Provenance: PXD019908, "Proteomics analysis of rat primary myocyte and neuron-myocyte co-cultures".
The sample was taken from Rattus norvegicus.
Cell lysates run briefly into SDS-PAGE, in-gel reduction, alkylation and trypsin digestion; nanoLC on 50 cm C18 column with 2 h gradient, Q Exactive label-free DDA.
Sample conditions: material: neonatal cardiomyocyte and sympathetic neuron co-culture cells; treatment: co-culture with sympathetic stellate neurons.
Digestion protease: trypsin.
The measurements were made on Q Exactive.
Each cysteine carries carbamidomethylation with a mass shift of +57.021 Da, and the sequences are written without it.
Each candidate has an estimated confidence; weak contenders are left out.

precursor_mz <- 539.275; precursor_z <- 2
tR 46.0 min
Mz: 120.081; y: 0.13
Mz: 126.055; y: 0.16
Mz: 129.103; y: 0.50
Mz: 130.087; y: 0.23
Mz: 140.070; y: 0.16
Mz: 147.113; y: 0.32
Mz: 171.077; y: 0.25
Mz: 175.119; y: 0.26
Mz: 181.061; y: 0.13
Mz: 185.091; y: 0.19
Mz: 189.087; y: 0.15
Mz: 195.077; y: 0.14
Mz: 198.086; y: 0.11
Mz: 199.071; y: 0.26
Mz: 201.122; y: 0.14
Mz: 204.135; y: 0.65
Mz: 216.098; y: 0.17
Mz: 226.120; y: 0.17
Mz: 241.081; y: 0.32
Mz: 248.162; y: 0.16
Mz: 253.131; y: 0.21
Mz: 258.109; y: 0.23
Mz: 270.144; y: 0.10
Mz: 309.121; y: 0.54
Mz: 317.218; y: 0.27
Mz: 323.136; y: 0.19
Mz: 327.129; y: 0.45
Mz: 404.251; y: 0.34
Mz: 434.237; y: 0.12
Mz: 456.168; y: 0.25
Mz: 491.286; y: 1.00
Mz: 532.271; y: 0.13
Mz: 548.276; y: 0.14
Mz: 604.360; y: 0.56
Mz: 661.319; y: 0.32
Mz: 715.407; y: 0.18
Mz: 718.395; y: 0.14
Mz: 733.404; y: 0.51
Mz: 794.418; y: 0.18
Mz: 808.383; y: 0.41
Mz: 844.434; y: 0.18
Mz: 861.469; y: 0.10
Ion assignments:
- 491.286: y5
- 204.135: y2
- 604.360: y6
- 733.404: y7
- 129.103: y1-H2O
- 327.129: b3-H2O
- 404.251: y4
- 147.113: y1
- 317.218: y3
- 199.071: b2-H2O
- 456.168: b4-H2O
- 258.109: QE internal
- 130.087: y1-NH3
- 715.407: y7-H2O
- 844.434: y8-NH3
- 216.098: SQ internal
- 189.087: a2
- 201.122: LS internal
- 198.086: SQ-H2O internal
- 861.469: y8
Interpretation: ESQELSSLGK
Posterior probability: 99%
Matched intensity: 59% | From protein: Nestin (Nes, P21263) | Residues: 1210-1219 | Measured neutral mass: 1076.535 Da | Residues the ladder does not order: E1-S2